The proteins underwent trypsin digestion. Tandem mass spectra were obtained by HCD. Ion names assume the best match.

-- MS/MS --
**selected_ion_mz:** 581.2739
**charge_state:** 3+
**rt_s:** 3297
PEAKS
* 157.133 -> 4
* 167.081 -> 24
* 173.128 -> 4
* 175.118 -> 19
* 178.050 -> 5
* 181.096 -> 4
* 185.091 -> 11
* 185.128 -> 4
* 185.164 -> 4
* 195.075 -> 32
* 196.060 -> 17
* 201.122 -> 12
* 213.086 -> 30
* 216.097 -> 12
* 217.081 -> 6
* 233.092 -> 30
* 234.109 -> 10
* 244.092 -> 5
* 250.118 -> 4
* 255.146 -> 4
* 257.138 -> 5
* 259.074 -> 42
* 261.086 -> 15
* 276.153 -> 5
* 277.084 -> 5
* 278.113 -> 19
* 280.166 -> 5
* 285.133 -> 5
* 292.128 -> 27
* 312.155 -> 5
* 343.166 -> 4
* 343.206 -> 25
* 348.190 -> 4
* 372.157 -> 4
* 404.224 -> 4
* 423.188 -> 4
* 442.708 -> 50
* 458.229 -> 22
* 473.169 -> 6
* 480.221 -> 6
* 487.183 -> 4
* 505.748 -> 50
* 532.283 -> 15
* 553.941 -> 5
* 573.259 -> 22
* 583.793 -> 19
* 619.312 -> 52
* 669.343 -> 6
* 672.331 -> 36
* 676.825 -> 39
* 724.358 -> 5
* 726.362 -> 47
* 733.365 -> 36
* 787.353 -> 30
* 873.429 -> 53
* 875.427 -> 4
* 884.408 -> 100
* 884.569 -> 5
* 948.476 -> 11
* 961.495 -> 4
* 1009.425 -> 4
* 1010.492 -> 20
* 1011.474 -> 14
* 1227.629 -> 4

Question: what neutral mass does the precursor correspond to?
It comes to 1740.800 Da, via (m/z − 1.00728) × 3.

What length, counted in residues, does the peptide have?
It contains 15 residues.

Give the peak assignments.
175.118 [y1+], 404.224 [y3+], 532.283 [y4+], 669.343 [y5+], 726.362 [y6+], 873.429 [y7+], 1010.492 [y8+], 505.748 [y8++], 583.793 [y10++], 619.312 [y11++], 676.825 [y12++], 733.365 [y13++], 277.084 [b2+], 724.358 [y13-H2O++], 213.086 [b2-CH4SO+], 259.074 [b2-H2O+], 372.157 [b3-H2O+], 487.183 [b4-H2O+], 244.092 [internal DAG]

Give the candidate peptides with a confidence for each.
#1 EM(+15.99)LDAGVHFGHQTQR, 0.99
Likely co-fragmented peptide: YNPDVDDAPR (2+), giving 278.113 [b2+], 343.206 [y3+], 573.259 [y5+], 672.331 [y6+], 787.353 [y7+], 884.408 [y8+]